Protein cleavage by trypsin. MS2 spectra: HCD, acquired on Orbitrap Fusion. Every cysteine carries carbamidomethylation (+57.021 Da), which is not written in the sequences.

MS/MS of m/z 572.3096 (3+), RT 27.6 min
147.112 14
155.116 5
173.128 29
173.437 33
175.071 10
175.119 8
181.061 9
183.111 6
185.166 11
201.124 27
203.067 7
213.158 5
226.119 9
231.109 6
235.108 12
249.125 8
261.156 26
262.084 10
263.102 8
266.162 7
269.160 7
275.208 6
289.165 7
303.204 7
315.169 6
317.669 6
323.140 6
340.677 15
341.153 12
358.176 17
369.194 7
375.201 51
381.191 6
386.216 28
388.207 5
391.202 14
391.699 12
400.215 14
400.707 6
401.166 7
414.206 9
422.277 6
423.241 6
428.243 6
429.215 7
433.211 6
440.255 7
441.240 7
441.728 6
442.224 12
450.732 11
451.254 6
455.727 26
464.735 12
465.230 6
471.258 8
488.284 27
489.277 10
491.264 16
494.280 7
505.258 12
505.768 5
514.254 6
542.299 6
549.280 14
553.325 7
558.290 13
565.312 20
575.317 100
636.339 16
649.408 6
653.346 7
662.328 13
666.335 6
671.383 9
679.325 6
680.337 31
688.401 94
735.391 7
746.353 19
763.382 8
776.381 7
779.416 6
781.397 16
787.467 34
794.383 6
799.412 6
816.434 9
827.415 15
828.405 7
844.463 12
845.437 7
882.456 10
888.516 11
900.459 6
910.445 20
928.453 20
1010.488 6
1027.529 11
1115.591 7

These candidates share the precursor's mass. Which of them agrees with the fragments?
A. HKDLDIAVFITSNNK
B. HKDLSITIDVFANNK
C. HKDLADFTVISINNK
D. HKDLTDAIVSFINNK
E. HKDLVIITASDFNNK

Option C. Tally of matched b and y ions: 6 for A, 6 for B, 19 for C, 9 for D and 7 for E.

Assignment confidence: confident
Assignments: y1 at 147.11; int(TV-CO) at 173.13; int(TV) at 201.12; int(DF-CO) at 235.11; int(FT) at 249.13; y2 at 261.16; int(DF) at 263.10; b2 at 266.16; int(SIN) at 315.17; b6^2 at 340.68; y3-NH3 at 358.18; y3 at 375.20; b3 at 381.19; b7^2 at 414.21; b8-H2O^2 at 455.73; b8^2 at 464.74; y4-NH3 at 471.26; y4 at 488.28; b4 at 494.28; b9-H2O^2 at 505.26; y5-NH3 at 558.29; b5 at 565.31; y5 at 575.32; b6-H2O at 662.33; y6-NH3 at 671.38; b6 at 680.34; y6 at 688.40; b14-NH3^2 at 776.38; y7 at 787.47; a7 at 799.41; b7 at 827.42; y8 at 888.52; a8 at 900.46; b8-H2O at 910.45; b8 at 928.45; b9-NH3 at 1010.49; b9 at 1027.53